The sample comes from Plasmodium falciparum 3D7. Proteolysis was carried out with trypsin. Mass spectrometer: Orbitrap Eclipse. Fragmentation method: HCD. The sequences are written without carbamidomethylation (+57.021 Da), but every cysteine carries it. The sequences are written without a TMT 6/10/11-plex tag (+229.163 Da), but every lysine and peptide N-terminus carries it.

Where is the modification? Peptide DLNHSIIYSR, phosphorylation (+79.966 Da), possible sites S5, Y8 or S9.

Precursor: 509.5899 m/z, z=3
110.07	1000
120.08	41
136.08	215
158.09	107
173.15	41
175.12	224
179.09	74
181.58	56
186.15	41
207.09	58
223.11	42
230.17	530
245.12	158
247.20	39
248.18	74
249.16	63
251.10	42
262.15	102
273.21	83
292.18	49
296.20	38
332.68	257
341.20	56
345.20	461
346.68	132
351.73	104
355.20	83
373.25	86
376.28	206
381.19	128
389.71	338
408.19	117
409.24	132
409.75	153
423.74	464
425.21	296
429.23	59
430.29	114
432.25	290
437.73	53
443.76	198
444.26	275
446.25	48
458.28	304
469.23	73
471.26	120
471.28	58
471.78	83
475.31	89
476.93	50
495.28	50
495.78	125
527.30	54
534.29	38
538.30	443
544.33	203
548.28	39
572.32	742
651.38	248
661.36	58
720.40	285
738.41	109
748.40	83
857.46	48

Putting the modification on S5 matches y3 at 425.21, y4 at 538.30 and y5 at 651.38; putting it on Y8 does not. The fragment evidence, y3 at 425.21, y4 at 538.30 and y5 at 651.38, agrees with S5 but not with S9. The modification is assigned to S5: DLNHS(+79.97)IIYSR.

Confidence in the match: 99%
Assignments: 110.07: imm H, 572.32: b3, 230.17: whole tag, 345.20: b1, 538.30: y4, 389.71: b5-H3PO4²⁺, 458.28: b2, 425.21: y3, 720.40: y6-H3PO4, 651.38: y5, 175.12: y1, 136.08: imm Y, 544.33: a3, 245.12: y2-NH3, 346.68: b4-NH3²⁺, 408.19: y3-NH3, 430.29: a2, 158.09: y1-NH3, 262.15: y2, 355.20: b4²⁺, 429.23: y7-H3PO4²⁺, 476.93: parent-H3PO4³⁺, 446.25: b6-H3PO4²⁺, 857.46: y7-H3PO4, 251.10: YS internal, 223.11: YS-CO internal